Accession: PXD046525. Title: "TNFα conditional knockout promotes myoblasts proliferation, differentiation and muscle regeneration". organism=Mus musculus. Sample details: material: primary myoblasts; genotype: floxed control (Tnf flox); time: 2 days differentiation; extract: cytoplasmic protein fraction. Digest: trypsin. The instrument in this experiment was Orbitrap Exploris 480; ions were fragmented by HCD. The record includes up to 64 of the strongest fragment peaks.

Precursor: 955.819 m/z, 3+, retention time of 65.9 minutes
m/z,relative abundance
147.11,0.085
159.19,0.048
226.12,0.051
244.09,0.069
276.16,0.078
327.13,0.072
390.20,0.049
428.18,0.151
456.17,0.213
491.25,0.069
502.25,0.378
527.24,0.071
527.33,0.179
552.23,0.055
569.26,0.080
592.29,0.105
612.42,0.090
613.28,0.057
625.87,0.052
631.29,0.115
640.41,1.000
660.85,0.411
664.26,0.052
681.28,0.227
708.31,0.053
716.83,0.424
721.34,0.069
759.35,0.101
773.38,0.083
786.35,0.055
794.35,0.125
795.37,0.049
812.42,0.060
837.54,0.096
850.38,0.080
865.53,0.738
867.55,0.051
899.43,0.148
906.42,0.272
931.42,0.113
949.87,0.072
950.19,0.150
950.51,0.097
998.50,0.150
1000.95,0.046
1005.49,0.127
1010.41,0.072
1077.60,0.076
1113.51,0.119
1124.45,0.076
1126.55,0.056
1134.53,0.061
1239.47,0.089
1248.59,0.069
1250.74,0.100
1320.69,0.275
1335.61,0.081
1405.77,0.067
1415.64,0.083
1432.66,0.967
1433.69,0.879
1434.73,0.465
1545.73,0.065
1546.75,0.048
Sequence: RVSAILPGAPDNELPSNEVFQEPEEK
Estimated confidence: 0.99
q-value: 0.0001
Organism: Mus musculus
Order not fixed by the main ion series: R1-I5, P7-A9, P10-D11, N12-E13, S16-N17, P23-E24
Peak assignments: y1 (147.11); y2 (276.16); y4 (502.25); y5 (631.29); y6 (759.35); y7 (906.42); y8 (1005.49); y9 (1134.53); y11 (1335.61); y12 (1432.66); y12²⁺ (716.83); y13²⁺ (773.38); y17²⁺ (1000.95); y20²⁺ (1113.51); b5 (527.33); b6 (640.41); b9 (865.53); b11 (1077.60); b13 (1320.69); b13²⁺ (660.85); y5-H2O (613.28); y12-NH3 (1415.64); a6 (612.42); a9 (837.54); PGA internal (226.12); NE internal (244.09); PDN internal (327.13); PSNE internal (428.18); PDNE internal (456.17); PDNEL internal (569.26)
Probably mixed in: WPPEEFLVQEDEQDNC(cam)EETTNEK [z=3] - y3 (390.20); y4 (491.25); y5 (592.29); y6 (721.34); b6 (786.35); y7 (850.38); b7 (899.43); b8 (998.50); y8 (1010.41); y9 (1124.45); y10 (1239.47)